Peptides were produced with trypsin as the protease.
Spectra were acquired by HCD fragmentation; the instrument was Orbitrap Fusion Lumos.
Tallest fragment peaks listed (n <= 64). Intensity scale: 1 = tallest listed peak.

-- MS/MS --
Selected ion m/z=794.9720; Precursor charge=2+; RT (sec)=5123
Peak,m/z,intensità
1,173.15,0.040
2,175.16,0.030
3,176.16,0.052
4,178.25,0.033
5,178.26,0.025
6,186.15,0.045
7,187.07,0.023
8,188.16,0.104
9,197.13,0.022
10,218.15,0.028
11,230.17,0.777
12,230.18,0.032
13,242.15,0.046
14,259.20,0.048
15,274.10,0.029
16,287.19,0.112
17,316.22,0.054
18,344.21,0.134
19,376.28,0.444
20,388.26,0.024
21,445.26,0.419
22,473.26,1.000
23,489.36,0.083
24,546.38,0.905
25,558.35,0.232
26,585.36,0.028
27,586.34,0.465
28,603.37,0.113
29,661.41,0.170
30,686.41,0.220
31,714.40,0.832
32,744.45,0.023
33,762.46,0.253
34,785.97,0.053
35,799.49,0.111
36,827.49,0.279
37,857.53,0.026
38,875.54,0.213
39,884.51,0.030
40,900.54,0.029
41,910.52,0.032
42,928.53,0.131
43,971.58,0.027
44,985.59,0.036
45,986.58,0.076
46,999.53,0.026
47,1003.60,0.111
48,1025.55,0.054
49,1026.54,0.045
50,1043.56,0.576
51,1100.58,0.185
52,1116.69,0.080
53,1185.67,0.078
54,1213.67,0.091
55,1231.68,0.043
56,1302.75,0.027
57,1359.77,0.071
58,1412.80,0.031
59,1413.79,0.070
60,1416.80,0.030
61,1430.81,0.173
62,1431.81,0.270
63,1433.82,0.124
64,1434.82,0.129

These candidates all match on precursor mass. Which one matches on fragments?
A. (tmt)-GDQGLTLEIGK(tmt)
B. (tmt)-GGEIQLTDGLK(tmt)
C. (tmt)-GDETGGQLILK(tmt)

Candidate B, (tmt)-GGEIQLTDGLK(tmt).

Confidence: 0.99
Fragment matches:
473.26 → b3+
546.38 → y3+
714.40 → b5+
230.17 → intact tag
1043.56 → b8+
586.34 → b4+
376.28 → y1+
445.26 → a3+
827.49 → b6+
762.46 → y5+
558.35 → a4+
686.41 → a5+
875.54 → y6+
1100.58 → b9+
661.41 → y4+
344.21 → b2+
928.53 → b7+
287.19 → b1+
799.49 → a6+
1003.60 → y7+
1213.67 → b10+
489.36 → y2+
1116.69 → y8+
1185.67 → a10+
986.58 → y7-NH3+
1025.55 → b8-H2O+
316.22 → a2+
785.97 → parent-H2O++
259.20 → a1+
242.15 → int IQ
1026.54 → b8-NH3+
985.59 → y7-H2O+
910.52 → b7-H2O+
274.10 → int TDG
900.54 → a7+
1302.75 → y10+
857.53 → y6-H2O+
187.07 → int GE
744.45 → y5-H2O+